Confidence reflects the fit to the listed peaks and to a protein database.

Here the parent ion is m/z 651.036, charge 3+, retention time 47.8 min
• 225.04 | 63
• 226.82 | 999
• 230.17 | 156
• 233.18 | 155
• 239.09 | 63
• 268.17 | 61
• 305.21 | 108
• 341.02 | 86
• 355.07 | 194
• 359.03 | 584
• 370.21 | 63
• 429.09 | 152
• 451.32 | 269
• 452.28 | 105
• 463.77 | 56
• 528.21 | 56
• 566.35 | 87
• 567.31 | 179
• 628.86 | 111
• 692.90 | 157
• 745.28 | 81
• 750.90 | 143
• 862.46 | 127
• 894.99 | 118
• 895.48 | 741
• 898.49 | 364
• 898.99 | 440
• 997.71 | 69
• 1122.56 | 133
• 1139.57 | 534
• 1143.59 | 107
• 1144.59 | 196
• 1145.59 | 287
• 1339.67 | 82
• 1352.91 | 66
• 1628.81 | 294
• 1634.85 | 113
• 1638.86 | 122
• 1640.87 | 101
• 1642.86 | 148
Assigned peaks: 451.32 (y1); 567.31 (b2); 692.90 (y6++); 750.90 (b7++); 628.86 (b5++); 305.21 (tag ion); 452.28 (b1); 566.35 (y2)
Shortlist:
- [TMTpro]-FDQEK[TMTpro]EDK[TMTpro] | very likely, 90%
PTMs: a TMTpro tag on the N-terminus, a TMTpro tag on K5 and a TMTpro tag on K8 | Formula: C68[13C]21H142N14[15N]6O27 | Calculated mass: 1950.0880 Da | Bond coverage: 5 of 7 | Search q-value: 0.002 | Species: Bdellovibrio bacteriovorus | Measured neutral mass: 1950.086 Da

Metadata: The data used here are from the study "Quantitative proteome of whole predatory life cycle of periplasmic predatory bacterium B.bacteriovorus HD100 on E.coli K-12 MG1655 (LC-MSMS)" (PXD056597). Source species: Bdellovibrio bacteriovorus HD100. Sample conditions: strain: HD100 and K-12 MG1655; material: cell pellet; genotype: wild type; medium: Ca/HEPES buffer. Proteins were subjected to digestion with trypsin. Run on Orbitrap Fusion Lumos.